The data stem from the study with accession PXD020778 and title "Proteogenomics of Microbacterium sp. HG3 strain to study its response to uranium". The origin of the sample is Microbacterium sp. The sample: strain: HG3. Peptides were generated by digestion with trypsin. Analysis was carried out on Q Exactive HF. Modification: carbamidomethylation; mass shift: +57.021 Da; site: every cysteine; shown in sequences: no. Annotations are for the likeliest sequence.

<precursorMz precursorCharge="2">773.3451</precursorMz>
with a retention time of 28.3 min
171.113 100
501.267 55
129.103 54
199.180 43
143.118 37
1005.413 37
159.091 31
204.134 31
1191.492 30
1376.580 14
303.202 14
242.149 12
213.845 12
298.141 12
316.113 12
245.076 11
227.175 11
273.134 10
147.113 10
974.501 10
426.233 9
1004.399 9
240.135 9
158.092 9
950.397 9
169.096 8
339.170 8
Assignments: 143.12 a2; 159.09 imm. W; 169.10 int(PA); 171.11 b2; 204.13 y2; 242.15 b3; 298.14 int(PAE); 339.17 b4-NH3; 426.23 int(PAEK); 501.27 y5; 1004.40 y10
Candidates: {"VAANWDDDGTPAEKG": "90%"}
Mods: none; Error: +0.9 ppm; Explained intensity: 52%; Bonds covered: 5 of 14; Measured neutral mass: 1544.676 Da; Order taken from the database: V1-A2, N4-W5, D6-T10, P11-E13, K14-G15